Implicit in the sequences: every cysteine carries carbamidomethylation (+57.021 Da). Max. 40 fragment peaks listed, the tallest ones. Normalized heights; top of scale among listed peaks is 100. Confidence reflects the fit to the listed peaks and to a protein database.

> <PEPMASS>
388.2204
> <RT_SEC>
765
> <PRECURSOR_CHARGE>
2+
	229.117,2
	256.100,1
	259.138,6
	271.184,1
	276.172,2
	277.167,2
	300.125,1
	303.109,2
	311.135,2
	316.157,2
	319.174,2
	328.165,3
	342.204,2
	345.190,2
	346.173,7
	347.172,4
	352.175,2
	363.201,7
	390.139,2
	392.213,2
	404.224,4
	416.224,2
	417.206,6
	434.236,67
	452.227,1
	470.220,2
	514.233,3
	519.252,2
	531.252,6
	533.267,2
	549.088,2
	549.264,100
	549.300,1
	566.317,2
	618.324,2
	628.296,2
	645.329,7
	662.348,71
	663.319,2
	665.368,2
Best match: ILDASTR (99%)
Mods: none
Formula: C32H58N10O12
Error: +3.5 ppm
Cleavages seen: 4 of 6
Species: Brucella abortus
Neutral mass: 774.426 Da
Matched peaks: 363.201 is y3 | 434.236 is y4 | 549.264 is y5 | 662.348 is y6 | 342.204 is b3 | 259.138 is y2-NH3 | 345.190 is y3-H2O | 346.173 is y3-NH3 | 416.224 is y4-H2O | 417.206 is y4-NH3 | 531.252 is y5-H2O | 229.117 is LD internal

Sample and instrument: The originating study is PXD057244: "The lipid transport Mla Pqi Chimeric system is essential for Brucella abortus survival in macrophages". Taxonomy: Brucella abortus. Sample details: material: cell lysate; extract: Strep-tag affinity pull-down of MpcA (MagStrep XT beads). For digestion, trypsin was used. What were the spectra measured on? timsTOF Pro.